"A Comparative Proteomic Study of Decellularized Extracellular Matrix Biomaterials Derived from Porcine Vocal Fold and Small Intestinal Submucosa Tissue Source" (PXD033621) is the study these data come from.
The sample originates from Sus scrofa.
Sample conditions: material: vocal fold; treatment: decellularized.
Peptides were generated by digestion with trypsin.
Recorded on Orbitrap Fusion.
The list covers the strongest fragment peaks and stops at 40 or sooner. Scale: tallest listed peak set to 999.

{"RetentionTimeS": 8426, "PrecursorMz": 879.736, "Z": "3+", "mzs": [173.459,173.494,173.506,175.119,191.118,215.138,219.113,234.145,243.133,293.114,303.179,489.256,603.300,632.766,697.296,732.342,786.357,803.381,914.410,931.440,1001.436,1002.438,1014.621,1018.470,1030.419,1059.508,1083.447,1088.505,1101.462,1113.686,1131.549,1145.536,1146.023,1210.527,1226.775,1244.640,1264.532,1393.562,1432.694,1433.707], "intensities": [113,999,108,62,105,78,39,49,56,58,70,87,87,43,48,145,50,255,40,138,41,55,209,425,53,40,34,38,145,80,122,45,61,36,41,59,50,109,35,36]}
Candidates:
1. ELVDEEADEAYELLSQAENWQR - 0.99
Modifications: none
Intensity explained: 51%
Cleavages seen: 15 of 21
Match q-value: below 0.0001
Observed mass: 2636.186 Da
Residues whose order the peaks leave open: E1-L2, V3-A7, D8-E9
Ion assignments:
1018.470 y8
803.381 y6
732.342 y5
1101.462 b10
931.440 y7
1131.549 y9
1393.562 b12
603.300 y4
489.256 y3
215.138 a2
303.179 y2
175.119 y1
1244.640 y10
293.114 int YE
243.133 b2
1030.419 b9
1264.532 b11
786.357 b7
697.296 b6-H2O
1001.436 y8-NH3
914.410 y7-NH3
1083.447 b10-H2O